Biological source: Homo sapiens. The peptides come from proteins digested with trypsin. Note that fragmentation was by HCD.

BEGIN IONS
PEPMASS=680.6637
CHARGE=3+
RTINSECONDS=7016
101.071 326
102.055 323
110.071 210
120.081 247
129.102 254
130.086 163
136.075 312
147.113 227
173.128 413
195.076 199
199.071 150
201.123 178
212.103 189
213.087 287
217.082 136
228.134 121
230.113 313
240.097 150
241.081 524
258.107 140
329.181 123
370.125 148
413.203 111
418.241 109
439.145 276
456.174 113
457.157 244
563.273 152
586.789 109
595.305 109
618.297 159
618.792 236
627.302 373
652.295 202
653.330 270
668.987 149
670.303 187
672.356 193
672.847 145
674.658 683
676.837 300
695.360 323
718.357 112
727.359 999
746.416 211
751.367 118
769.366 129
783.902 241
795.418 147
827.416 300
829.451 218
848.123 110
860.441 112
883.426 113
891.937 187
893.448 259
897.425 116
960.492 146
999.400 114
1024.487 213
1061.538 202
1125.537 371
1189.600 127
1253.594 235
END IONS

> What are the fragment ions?
101.071 = a1; 102.055 = immonium E; 129.102 = y1-H2O; 130.086 = y1-NH3; 147.113 = y1; 173.128 = internal SI-CO; 199.071 = internal ES-H2O; 201.123 = internal SI; 217.082 = internal ES; 228.134 = internal VQ; 230.113 = a2; 240.097 = b2-H2O; 241.081 = b2-NH3; 258.107 = b2; 329.181 = internal TVQ; 370.125 = b3-NH3; 418.241 = y3; 456.174 = b4-H2O; 457.157 = b4-NH3; 563.273 = y9++; 595.305 = y10-CH4SO++; 618.297 = y10-H2O++; 618.792 = y10-NH3++; 627.302 = y10++; 670.303 = b6-H2O; 674.658 = p-H2O+++; 676.837 = y11++; 695.360 = y12-CH4SO++; 718.357 = y12-H2O++; 727.359 = y12++; 746.416 = y6; 769.366 = b7-H2O; 783.902 = y13++; 795.418 = y14-CH4SO++; 827.416 = y14++; 829.451 = y7-CH4SO; 883.426 = y15-NH3++; 891.937 = y15++; 893.448 = y7; 897.425 = b8-H2O; 960.492 = y8-CH4SO; 1024.487 = y8; 1061.538 = y9-CH4SO; 1125.537 = y9; 1189.600 = y10-CH4SO; 1253.594 = y10

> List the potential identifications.
QEESITVQTMM[Oxidation]NTLRDK (probable)

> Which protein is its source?
Secernin-1 (SCRN1, Q12765), residues 245 to 261.

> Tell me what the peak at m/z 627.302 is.
The peak at m/z 627.302 is y10++: the last 10 residues (QTMMNTLRDK), charge 2+.